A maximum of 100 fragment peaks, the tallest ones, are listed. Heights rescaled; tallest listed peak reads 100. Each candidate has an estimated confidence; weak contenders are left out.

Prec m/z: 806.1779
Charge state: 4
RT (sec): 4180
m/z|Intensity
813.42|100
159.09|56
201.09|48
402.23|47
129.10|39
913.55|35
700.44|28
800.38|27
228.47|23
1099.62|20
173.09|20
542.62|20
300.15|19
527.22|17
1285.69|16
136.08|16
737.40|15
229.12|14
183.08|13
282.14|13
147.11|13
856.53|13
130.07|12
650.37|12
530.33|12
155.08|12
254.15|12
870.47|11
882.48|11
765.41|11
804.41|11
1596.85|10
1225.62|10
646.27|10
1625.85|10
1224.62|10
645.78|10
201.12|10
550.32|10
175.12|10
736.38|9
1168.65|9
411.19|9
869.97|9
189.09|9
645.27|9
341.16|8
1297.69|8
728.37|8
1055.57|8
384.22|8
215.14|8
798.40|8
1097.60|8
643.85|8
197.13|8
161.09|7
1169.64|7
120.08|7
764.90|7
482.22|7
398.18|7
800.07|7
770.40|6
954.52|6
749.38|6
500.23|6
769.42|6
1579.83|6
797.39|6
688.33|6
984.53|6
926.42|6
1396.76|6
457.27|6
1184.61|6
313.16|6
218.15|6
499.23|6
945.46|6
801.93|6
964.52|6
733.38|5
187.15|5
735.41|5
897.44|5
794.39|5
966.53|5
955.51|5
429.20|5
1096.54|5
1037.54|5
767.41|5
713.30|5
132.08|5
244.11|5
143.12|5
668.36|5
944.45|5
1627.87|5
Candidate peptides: {"EAVEASKPKDVDLTLPGWGEWGGVGLKPSAK": "99%"}
Modified residues: none; Formula: C146H229N37O45; Calculated monoisotopic mass: 3220.6768 Da; Precursor error: +1.8 ppm; Share of listed intensity explained: 64%; Precursor neutral mass: 3220.682 Da
Identified fragments: y16++ at 813.42 | immonium W at 159.09 | b2 at 201.09 | y4 at 402.23 | y1-H2O at 129.10 | y10 at 913.55 | y7 at 700.44 | y11 at 1099.62 | a2 at 173.09 | y16+++ at 542.62 | b3 at 300.15 | int. PGWGE at 527.22 | y13 at 1285.69 | int. VE at 229.12 | b2-H2O at 183.08 | b3-H2O at 282.14 | y1 at 147.11 | y9 at 856.53 | y5 at 530.33 | int. PG at 155.08 | y17++ isotope at 870.47 | y16-H2O++ at 804.41 | b15 at 1596.85 | y16 at 1625.85 | y2-NH3 at 201.12 | y11++ at 550.32 | y14++ at 736.38 | b4-H2O at 411.19 | y17++ at 869.97 | int. PGW at 341.16 | y4-H2O at 384.22 | y6+++ at 215.14 | y15++ at 764.90 | b5-H2O at 482.22 | int. PGWG at 398.18 | b21+++ at 770.40 | b5 at 500.23 | b15-NH3 at 1579.83 | y10++ at 457.27 | y2 at 218.15 | precursor-NH3++++ at 801.93 | b14-H2O++ at 733.38 | b8-H2O at 794.39 | b4 at 429.20 | b10-H2O at 1037.54 | int. PGWGEW at 713.30 | int. GW at 244.11

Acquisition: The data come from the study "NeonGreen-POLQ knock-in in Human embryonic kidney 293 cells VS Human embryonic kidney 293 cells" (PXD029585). Biological source: Homo sapiens. Nuclear extracts (5 mg) immunoprecipitated with mNeonGreen-Trap magnetic agarose beads, on-bead trypsin/LysC digestion, C18 StageTip desalting; label-free nanoLC-MS/MS on Orbitrap Exploris 480. The protease here was trypsin. Acquired on Orbitrap Exploris 480 with HCD.